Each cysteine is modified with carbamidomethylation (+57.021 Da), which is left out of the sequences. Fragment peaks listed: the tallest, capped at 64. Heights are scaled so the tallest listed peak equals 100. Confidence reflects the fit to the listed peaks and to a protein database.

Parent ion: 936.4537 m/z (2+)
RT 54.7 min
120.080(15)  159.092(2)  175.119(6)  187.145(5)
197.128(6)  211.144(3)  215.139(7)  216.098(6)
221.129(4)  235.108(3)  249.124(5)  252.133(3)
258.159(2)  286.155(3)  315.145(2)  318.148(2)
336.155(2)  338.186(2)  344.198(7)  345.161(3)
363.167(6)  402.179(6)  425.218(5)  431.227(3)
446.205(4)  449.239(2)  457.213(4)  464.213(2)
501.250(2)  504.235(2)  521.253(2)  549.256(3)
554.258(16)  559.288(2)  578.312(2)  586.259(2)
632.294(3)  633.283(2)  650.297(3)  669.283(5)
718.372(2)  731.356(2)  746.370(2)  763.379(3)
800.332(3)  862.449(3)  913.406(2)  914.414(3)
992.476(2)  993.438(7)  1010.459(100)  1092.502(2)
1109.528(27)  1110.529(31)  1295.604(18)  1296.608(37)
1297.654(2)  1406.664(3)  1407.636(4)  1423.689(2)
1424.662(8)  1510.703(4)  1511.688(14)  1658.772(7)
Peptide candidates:
* ITFSQWVPLMDESYR - 99%
Monoisotopic mass: 1870.8924 Da
Share of listed intensity explained: 75%
Labelled peaks:
- y8, 1010.46
- y9 M+1, 1110.53
- y9, 1109.53
- y10, 1295.60
- y4, 554.26
- imm F, 120.08
- b2, 215.14
- b3-18, 344.20
- y8-17, 993.44
- int(SQ), 216.10
- b2-18, 197.13
- y1, 175.12
- int(SQW), 402.18
- int(FSQ), 363.17
- y3, 425.22
- y5, 669.28
- int(TF), 249.12
- a2, 187.15
- int(TF-28), 221.13
- y12, 1510.70
- y7^2+, 457.21
- y6, 800.33
- b6, 763.38
- y11-17, 1406.66
- b4-18, 431.23
- b7, 862.45
- int(PL), 211.14
- int(FS), 235.11
- int(WV), 286.16
- y11, 1423.69
- b4, 449.24
- imm W, 159.09
- y7, 913.41
- int(SQWV), 501.25
- int(WV-28), 258.16
- int(TFSQ), 464.21
- int(PLMDE), 586.26
- int(TFS), 336.16
- int(QW), 315.15
- y2, 338.19
- y9-17, 1092.50
- b5-18, 559.29

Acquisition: The sample was taken from Mus musculus. Experimental condition: material: liver; extract: carbamyl-lysine peptide immunoenrichment. Digestion protease: trypsin. Recorded with HCD fragmentation (instrument: Orbitrap Fusion Lumos).